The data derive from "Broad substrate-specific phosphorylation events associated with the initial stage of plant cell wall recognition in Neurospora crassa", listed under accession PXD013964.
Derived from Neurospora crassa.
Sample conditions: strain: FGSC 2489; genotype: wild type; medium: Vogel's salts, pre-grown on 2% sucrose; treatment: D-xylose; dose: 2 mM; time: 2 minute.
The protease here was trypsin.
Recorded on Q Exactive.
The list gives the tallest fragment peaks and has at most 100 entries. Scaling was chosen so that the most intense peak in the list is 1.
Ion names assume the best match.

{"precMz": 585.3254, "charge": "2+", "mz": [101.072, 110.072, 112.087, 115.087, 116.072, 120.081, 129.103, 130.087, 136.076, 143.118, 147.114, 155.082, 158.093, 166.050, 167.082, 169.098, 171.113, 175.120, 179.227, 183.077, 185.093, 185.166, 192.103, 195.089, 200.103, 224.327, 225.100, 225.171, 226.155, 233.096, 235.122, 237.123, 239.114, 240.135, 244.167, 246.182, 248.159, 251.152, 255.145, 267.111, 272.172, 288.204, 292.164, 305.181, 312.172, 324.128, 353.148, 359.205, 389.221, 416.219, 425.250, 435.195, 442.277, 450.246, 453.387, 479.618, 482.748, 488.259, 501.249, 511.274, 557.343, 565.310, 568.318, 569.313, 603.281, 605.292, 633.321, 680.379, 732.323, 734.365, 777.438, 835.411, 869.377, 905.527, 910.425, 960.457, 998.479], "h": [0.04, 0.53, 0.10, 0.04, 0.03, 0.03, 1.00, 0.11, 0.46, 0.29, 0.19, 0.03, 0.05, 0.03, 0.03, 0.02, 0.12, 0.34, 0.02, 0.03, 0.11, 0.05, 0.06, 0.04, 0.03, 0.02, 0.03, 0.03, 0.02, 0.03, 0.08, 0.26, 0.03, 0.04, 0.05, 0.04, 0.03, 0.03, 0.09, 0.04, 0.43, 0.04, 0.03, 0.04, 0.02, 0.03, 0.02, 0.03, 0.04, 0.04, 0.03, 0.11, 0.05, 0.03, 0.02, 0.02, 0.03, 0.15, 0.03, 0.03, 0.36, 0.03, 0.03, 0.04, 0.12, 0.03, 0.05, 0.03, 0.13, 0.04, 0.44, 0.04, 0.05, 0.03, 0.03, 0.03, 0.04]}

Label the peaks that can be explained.
110.072 [Imm-H], 112.087 [Imm-R-NH3], 136.076 [Imm-Y], 158.093 [y1-NH3+], 175.120 [y1+], 237.123 [a2+], 288.204 [y2+], 389.221 [y7++], 425.250 [y4-NH3+], 442.277 [y4+], 680.379 [y6+], 777.438 [y7+], 905.527 [y8+]

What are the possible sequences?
{"TYKPHTPGIR": "98%"}

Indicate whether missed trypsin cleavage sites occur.
Missed sites: 0.

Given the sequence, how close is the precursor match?
A theoretical m/z of 585.3249 puts the error at +0.8 ppm.

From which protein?
Large ribosomal subunit protein uL2m (rml2, Q7SCX7), residues 67 to 76.